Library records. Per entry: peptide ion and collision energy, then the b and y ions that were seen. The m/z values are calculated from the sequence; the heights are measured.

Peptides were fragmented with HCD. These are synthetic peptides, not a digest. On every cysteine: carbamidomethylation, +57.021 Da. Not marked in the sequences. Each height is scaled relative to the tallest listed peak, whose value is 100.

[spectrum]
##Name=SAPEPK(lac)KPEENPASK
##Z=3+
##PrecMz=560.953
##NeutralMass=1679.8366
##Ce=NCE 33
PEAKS
147.113 = 4 "y1"
159.076 = 9 "b2"
201.621 = 1 "y4++"
234.145 = 8 "y2"
256.129 = 1 "b3"
305.182 = 1 "y3"
385.172 = 1 "b4"
402.235 = 8 "y4"
436.211 = 6 "y8++"
500.259 = 3 "y9++"
516.278 = 3 "y5"
518.769 = 1 "b9++"
600.317 = 4 "y10++"
645.320 = 5 "y6"
648.843 = 100 "y11++"
688.838 = 1 "b12++"
713.365 = 3 "y12++"
761.891 = 11 "y13++"
774.363 = 2 "y7"
797.410 = 1 "y14++"
871.416 = 36 "y8"
999.511 = 12 "y9"
1036.531 = 1 "b9"
1199.627 = 1 "y10"
1296.679 = 4 "y11"
1425.722 = 1 "y12"

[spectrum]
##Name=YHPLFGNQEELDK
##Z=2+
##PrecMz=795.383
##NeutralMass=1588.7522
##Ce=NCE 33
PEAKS
147.113 = 10 "y1"
262.140 = 5 "y2"
301.130 = 100 "b2"
375.224 = 3 "y3"
398.182 = 2 "b3"
504.266 = 3 "y4"
511.266 = 1 "b4"
633.309 = 3 "y5"
645.322 = 5 "y11++"
658.335 = 2 "b5"
713.852 = 2 "y12++"
761.368 = 2 "y6"
875.411 = 2 "y7"
932.432 = 12 "y8"
1079.500 = 19 "y9"
1086.500 = 1 "b9"
1192.584 = 5 "y10"
1215.543 = 2 "b10"
1289.637 = 63 "y11"

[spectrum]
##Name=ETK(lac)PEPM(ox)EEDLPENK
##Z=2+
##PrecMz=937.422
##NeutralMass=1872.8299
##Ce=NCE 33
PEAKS
147.113 = 16 "y1"
261.156 = 39 "y2"
431.214 = 39 "b3"
487.251 = 100 "y4"
600.335 = 32 "y5"
609.271 = 47 "y10++"
715.362 = 43 "y6"
722.319 = 44 "y12++"
1217.535 = 46 "y10"
1443.631 = 68 "y12"

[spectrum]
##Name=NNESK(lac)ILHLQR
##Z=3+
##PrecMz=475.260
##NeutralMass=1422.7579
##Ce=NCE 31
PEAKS
175.119 = 100 "y1"
277.164 = 26 "y4++"
303.178 = 9 "y2"
333.706 = 12 "y5++"
358.136 = 6 "b3"
416.262 = 22 "y3"
445.168 = 3 "b4"
490.306 = 24 "y7++"
533.822 = 23 "y8++"
553.320 = 40 "y4"
561.301 = 5 "b9++"
598.343 = 38 "y9++"
645.284 = 1 "b5"
655.365 = 16 "y10++"
666.405 = 34 "y5"
779.489 = 17 "y6"
979.605 = 2 "y7"

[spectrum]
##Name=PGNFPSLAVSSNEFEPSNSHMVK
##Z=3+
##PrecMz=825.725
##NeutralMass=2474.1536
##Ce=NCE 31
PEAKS
147.113 = 14 "y1"
246.181 = 2 "y2"
269.124 = 36 "b3"
377.222 = 6 "y3"
401.697 = 1 "y7++"
416.193 = 18 "b4"
450.224 = 42 "y8++"
514.281 = 13 "y4"
514.745 = 1 "y9++"
601.313 = 11 "y5"
652.801 = 48 "y11++"
709.822 = 2 "y12++"
713.362 = 15 "b7"
715.356 = 8 "y6"
753.338 = 21 "y13++"
784.399 = 16 "b8"
802.388 = 3 "y7"
883.467 = 17 "b9"
899.440 = 77 "y8"
970.499 = 4 "b10"
1028.483 = 25 "y9"
1030.491 = 16 "y19++"
1057.531 = 1 "b11"
1175.551 = 11 "y10"
1300.617 = 12 "b13"
1304.594 = 100 "y11"
1418.637 = 1 "y12"
1505.669 = 2 "y13"
1576.728 = 1 "b15"
1592.701 = 2 "y14"
1691.769 = 2 "y15"
1762.807 = 1 "y16"

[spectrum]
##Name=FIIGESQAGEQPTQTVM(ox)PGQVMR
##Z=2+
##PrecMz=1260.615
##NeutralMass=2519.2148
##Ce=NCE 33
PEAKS
175.119 = 19 "y1"
261.160 = 22 "b2"
306.159 = 10 "y2"
405.228 = 11 "y3"
560.308 = 11 "b5"
687.361 = 100 "y6"
834.396 = 27 "y7"
846.436 = 10 "b8"
1034.512 = 18 "y9"
1160.558 = 5 "b11"
1162.571 = 11 "y10"
1360.671 = 59 "y12"
1488.730 = 16 "y13"
1674.794 = 14 "y15"